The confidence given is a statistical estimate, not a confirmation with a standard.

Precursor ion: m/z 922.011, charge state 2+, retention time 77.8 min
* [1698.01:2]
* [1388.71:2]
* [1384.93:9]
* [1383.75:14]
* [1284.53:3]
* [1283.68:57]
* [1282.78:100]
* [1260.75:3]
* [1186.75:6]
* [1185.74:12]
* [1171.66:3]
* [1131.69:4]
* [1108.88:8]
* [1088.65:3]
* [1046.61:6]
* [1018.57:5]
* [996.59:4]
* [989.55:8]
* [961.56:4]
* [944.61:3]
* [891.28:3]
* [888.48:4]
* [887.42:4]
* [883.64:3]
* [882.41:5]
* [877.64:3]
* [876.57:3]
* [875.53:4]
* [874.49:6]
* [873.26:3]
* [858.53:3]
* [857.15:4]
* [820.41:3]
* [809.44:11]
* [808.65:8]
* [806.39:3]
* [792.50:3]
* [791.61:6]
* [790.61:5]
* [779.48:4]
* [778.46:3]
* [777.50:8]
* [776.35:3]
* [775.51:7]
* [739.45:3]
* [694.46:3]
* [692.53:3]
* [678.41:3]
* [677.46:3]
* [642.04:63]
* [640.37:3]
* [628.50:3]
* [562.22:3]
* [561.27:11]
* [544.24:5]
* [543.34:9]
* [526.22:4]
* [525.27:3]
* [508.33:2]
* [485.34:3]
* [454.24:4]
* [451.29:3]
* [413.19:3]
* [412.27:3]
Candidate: LTNMTPPVDVFNLLLR (confidence 99%)
Elemental formula: C84H139N21O23S
Calculated monoisotopic mass: 1842.0073 Da
Share of listed intensity explained: 65%
Observed mass: 1842.007 Da
Residues whose order the peaks leave open: L1-M4, N12-R16
Annotated peaks:
* [1698.01:2] [none]
* [1388.71:2] [none]
* [1384.93:9] [y12 iso1]
* [1383.75:14] [y12]
* [1284.53:3] [none]
* [1283.68:57] [y11 iso1]
* [1282.78:100] [y11]
* [1260.75:3] [none]
* [1186.75:6] [y10 iso1]
* [1185.74:12] [y10]
* [1171.66:3] [none]
* [1131.69:4] [none]
* [1108.88:8] [none]
* [1088.65:3] [y9]
* [1046.61:6] [none]
* [1018.57:5] [none]
* [996.59:4] [none]
* [989.55:8] [y8]
* [961.56:4] [none]
* [944.61:3] [none]
* [891.28:3] [none]
* [888.48:4] [none]
* [887.42:4] [none]
* [883.64:3] [none]
* [882.41:5] [none]
* [877.64:3] [none]
* [876.57:3] [none]
* [875.53:4] [y7 iso1]
* [874.49:6] [y7]
* [873.26:3] [none]
* [858.53:3] [none]
* [857.15:4] [none]
* [820.41:3] [none]
* [809.44:11] [none]
* [808.65:8] [none]
* [806.39:3] [none]
* [792.50:3] [none]
* [791.61:6] [none]
* [790.61:5] [none]
* [779.48:4] [none]
* [778.46:3] [none]
* [777.50:8] [none]
* [776.35:3] [y6 iso1]
* [775.51:7] [y6]
* [739.45:3] [none]
* [694.46:3] [none]
* [692.53:3] [y12++]
* [678.41:3] [none]
* [677.46:3] [none]
* [642.04:63] [y11++]
* [640.37:3] [b6-H2O]
* [628.50:3] [y5]
* [562.22:3] [b5 iso1]
* [561.27:11] [b5]
* [544.24:5] [none]
* [543.34:9] [b5-H2O]
* [526.22:4] [none]
* [525.27:3] [none]
* [508.33:2] [none]
* [485.34:3] [none]
* [454.24:4] [none]
* [451.29:3] [none]
* [413.19:3] [none]
* [412.27:3] [none]

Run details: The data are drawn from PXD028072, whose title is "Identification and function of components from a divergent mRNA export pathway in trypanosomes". Sample: Trypanosoma cruzi Dm28c. Sample details: strain: Dm28c; genotype: wild type. The digest was prepared with trypsin. Mass spectrometer: LTQ Orbitrap XL ETD. MS2 resolution: low (0.5 m/z tolerance).